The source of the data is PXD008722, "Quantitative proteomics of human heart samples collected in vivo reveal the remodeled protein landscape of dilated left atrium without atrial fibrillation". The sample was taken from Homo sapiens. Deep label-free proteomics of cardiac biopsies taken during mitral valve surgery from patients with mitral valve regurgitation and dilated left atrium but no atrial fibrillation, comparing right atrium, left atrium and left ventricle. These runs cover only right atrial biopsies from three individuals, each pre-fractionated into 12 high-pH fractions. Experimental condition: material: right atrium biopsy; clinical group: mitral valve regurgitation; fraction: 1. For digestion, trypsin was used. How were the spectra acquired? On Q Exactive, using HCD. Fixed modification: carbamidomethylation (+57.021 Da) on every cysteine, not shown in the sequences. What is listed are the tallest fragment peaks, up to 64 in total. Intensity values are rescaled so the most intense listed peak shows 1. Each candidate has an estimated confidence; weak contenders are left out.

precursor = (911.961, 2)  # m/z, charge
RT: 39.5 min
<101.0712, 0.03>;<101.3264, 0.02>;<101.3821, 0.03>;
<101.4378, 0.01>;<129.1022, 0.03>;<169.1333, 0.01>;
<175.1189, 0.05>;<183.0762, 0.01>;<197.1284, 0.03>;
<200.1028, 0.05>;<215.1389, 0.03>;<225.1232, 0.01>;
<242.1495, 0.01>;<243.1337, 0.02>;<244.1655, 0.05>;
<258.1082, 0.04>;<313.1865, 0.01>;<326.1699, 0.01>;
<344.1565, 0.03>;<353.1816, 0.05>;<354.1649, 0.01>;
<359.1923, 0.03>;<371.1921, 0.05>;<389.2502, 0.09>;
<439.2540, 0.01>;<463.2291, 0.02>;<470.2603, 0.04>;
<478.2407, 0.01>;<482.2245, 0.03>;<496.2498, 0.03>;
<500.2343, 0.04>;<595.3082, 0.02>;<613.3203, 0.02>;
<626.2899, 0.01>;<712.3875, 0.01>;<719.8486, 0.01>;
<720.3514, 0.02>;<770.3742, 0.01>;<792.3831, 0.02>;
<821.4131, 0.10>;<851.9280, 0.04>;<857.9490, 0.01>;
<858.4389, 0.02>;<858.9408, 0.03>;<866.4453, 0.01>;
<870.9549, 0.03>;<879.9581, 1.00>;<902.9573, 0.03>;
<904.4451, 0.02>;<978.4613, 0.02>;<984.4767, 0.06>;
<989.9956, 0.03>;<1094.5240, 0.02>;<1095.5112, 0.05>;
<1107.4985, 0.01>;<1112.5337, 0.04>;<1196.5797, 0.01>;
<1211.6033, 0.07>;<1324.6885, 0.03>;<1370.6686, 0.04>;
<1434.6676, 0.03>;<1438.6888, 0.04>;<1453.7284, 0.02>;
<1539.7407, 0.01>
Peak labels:
175.12,y(1) +R
389.25,y(3) +TL
792.38,y(8)
978.46,y(9) +W
1107.50,y(10) +E
1434.67,b(13)
197.13,b(2)-CH4SO
1370.67,b(13)-CH4SO
879.96,p-CH4SO 2+
902.96,p-H2O 2+
Likeliest peptide: IM[Oxidation]SVIREWGSGSDTLR
Estimated confidence: strong, 90%
Modified residues: oxidation on M2
Calculated mass: 1821.9043 Da
Intensity explained: 47%
Bonds covered: 5 of 15
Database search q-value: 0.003
From protein: Sarcoplasmic/endoplasmic reticulum calcium ATPase 2 (ATP2A2, P16615)
Residues: 544-559
Protein's organism: Homo sapiens